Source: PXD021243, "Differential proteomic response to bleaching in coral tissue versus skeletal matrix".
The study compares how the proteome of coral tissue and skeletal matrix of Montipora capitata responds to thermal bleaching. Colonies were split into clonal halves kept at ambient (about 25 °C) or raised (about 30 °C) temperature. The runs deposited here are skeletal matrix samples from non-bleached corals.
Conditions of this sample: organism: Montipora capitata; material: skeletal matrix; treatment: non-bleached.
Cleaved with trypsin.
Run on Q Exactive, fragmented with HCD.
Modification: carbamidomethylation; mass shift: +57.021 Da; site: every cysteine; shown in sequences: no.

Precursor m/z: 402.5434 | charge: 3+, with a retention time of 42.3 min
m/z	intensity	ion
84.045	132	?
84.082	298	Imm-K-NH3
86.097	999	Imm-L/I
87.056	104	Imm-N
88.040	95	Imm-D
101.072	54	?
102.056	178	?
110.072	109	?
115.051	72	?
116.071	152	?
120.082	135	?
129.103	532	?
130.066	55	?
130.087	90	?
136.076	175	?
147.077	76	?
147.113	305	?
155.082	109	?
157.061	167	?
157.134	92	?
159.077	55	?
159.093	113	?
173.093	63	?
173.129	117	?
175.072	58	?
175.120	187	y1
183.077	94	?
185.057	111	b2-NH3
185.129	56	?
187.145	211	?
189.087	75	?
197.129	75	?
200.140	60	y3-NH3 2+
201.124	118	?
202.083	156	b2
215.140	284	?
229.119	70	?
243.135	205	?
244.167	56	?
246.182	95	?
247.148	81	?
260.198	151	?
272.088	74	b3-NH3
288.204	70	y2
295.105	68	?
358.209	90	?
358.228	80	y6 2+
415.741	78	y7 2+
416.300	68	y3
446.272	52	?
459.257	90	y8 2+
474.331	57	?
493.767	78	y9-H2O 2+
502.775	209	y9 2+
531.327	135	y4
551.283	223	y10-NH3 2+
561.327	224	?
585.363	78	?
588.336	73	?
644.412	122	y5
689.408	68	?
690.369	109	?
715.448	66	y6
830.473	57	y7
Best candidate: SNSSDALDKIR - 0.99
Theoretical neutral mass: 1204.6048 Da
Error: +3.0 ppm
Cleavages seen: 9 of 10
Specificity: one end was not made by the enzyme
Order taken from the database: S1-N2